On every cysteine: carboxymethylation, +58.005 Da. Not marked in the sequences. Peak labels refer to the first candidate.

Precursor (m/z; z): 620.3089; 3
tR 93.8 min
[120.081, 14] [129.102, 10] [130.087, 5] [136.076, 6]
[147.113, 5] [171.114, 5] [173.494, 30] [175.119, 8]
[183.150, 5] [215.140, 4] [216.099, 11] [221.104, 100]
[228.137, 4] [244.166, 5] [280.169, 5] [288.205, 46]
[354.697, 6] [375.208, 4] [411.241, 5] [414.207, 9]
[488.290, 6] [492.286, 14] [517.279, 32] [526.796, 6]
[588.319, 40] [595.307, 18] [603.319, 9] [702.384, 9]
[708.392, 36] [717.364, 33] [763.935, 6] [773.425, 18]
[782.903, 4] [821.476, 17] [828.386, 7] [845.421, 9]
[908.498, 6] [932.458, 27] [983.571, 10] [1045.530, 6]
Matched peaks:
588.319: y4
717.364: y5
120.081: Imm-F
129.102: y1-H2O
845.421: y6
414.207: y6-H2O++
828.386: y6-NH3
1045.530: y8
147.113: y1
130.087: y1-NH3
215.140: a2
Suggested sequence: ELRNDWTVQEFFFK
Match probability: 90%
Next best: none found
PTMs: none | Calculated monoisotopic mass: 1857.9050 Da | Precursor error: -0.1 ppm | Cleavages seen: 5 of 13 | Source protein: Isoform 6 of E3 ubiquitin-protein ligase parkin (PRKN, O60260-6) | Position in protein: 49-62 | Protein's organism: Homo sapiens | Measured neutral mass: 1857.905 Da | Stretches of unproven order: E1-W6, T7-V8

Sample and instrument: This sample is of Homo sapiens origin. The enzyme used for digestion was trypsin. Spectrometer: Orbitrap Fusion.